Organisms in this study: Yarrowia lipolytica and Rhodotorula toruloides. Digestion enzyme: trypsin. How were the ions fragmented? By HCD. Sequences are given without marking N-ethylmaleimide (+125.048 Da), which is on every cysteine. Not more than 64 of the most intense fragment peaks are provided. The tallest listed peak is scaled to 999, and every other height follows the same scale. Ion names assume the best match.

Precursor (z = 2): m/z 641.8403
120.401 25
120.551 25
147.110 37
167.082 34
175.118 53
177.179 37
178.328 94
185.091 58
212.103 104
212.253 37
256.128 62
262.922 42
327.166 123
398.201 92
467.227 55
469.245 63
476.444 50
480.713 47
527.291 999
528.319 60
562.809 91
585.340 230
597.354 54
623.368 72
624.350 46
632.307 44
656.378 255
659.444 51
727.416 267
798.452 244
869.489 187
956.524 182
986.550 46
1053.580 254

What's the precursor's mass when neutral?
M = (m/z − 1.00728) × 2 = 1281.666 Da.

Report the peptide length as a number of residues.
16 amino acid residues.

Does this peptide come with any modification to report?
No.

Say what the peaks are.
167.082: int(PS-H2O); 185.091: int(PS); 212.103: b(3)-H2O+; 327.166: b(4)+; 467.227: b(6)-H2O+; 469.245: int(PSAAAA); 527.291: y(13)++; 528.319: y(6)+; 562.809: y(14)++; 585.340: y(7)+; 656.378: y(8)+; 727.416: y(9)+; 798.452: y(10)+; 869.489: y(11)+; 956.524: y(12)+; 1053.580: y(13)+

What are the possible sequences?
{"ASAPSAAAAGPAAAAK": "99%"}

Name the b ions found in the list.
b4.

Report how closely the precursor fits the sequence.
The mass error is -1.3 ppm, as the calculated m/z is 641.8411.

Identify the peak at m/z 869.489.
m/z 869.489 is identified as y(11)+, representing the last 11 residues (AAAAGPAAAAK), charge 1+.

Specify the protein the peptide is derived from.
Acetyltransferase component of pyruvate dehydrogenase complex (RHTO0S_08e01816g, A0A061B0V2, Rhodotorula toruloides), residues 311 to 326 (other genes whose proteins hold it: 2).